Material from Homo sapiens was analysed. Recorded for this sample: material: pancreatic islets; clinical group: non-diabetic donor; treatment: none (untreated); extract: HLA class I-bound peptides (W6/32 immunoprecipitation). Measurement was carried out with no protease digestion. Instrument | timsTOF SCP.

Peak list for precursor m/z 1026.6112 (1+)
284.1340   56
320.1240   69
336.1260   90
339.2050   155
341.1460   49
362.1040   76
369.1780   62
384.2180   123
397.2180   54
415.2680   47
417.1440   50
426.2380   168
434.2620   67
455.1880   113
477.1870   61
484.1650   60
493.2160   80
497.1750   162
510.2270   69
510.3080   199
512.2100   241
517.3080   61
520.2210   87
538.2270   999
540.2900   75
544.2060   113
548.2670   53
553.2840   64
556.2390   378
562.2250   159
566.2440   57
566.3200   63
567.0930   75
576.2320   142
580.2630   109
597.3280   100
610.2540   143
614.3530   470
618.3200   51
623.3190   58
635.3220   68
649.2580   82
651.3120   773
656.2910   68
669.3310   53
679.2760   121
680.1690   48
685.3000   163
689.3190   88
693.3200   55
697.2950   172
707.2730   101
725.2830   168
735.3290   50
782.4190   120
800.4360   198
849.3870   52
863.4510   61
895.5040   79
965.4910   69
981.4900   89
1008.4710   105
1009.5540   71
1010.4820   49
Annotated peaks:
| m/z | ion |
|---|---|
| 510.3080 | b_4 |
| 517.3080 | y_5 |
| 597.3280 | y_6-NH3 |
| 614.3530 | y_6 |
| 782.4190 | y_7-H2O |
| 800.4360 | y_7 |
| 895.5040 | b_8 |
Interpretation: ILWPIQSGI
Conf.: fairly confident
Modifications: none
Error: +12.6 ppm
Share of listed intensity explained: 15%
Protein match: NAD(P)H dehydrogenase [quinone] 1 (NQO1, P15559)
Location: 168-176
Protein's organism: Homo sapiens
Measured neutral mass: 1025.604 Da
Stretches of unproven order: I5-G8